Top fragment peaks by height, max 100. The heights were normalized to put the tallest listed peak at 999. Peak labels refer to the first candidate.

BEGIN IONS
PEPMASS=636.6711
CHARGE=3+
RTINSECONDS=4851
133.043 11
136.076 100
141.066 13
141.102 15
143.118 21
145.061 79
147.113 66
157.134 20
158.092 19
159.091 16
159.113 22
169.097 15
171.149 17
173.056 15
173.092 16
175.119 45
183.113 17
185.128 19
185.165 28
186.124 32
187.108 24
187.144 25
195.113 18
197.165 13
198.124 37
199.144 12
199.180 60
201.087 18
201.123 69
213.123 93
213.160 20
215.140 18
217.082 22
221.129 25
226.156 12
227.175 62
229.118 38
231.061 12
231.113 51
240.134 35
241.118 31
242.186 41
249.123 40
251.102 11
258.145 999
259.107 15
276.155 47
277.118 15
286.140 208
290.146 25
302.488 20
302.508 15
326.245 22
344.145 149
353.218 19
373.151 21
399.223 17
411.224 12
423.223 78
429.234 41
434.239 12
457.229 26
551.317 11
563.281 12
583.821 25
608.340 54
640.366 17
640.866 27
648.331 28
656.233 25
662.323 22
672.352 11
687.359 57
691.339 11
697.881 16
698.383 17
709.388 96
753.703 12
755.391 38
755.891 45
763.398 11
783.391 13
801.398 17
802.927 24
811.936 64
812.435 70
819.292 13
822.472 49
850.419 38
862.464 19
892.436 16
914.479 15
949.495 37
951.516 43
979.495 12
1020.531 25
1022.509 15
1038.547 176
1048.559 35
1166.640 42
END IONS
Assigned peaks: 147.11 is y1; 276.16 is y2; 423.22 is y3; 551.32 is y4; 608.34 is y5; 709.39 is y6; 822.47 is y7; 951.52 is y8; 1038.55 is y9; 1166.64 is y10; 583.82 is y10 2+; 640.37 is y11 2+; 697.88 is y12 2+; 755.39 is y13 2+; 811.94 is y14 2+; 173.06 is b1; 286.14 is b2; 399.22 is b3; 1020.53 is y9-H2O; 802.93 is y14-H2O 2+; 145.06 is a1; 258.15 is a2; 186.12 is int GK; 187.14 is int LT-CO; 199.18 is int LL-CO; 201.12 is int LD-CO; 215.14 is int LT; 217.08 is int SE; 227.18 is int LL; 229.12 is int LD; 231.06 is int DD; 242.19 is int LK; 249.12 is int FE-CO; 259.11 is int FE-H2O; 277.12 is int FE; 344.15 is int LDD; 434.24 is int TGKF; 457.23 is int LLDD; 698.38 is y12 2+ M+1; 755.89 is y13 2+ M+1; 812.44 is y14 2+ M+1
First choice: (cam)-DLLDDLKSELTGKFEK
How sure: 0.85
Runners-up: none of these 0.15
Elemental formula: C84H138N20O30
Calculated mass: 1906.9888 Da
Intensity explained: 68%
Bond coverage: 15 of 15
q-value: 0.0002
Taxon: Homo sapiens

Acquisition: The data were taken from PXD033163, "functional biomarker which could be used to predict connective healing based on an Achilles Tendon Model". The sample material stems from Homo sapiens. Tendon biopsies from patients with acute Achilles tendon rupture taken during surgical repair were profiled by label-free proteomics to find proteins prognostic of good versus poor 1-year patient-reported and functional outcome. The candidate eEF2 was then studied by gene silencing in fibroblasts. Protease used: trypsin. Fragmentation was done with HCD.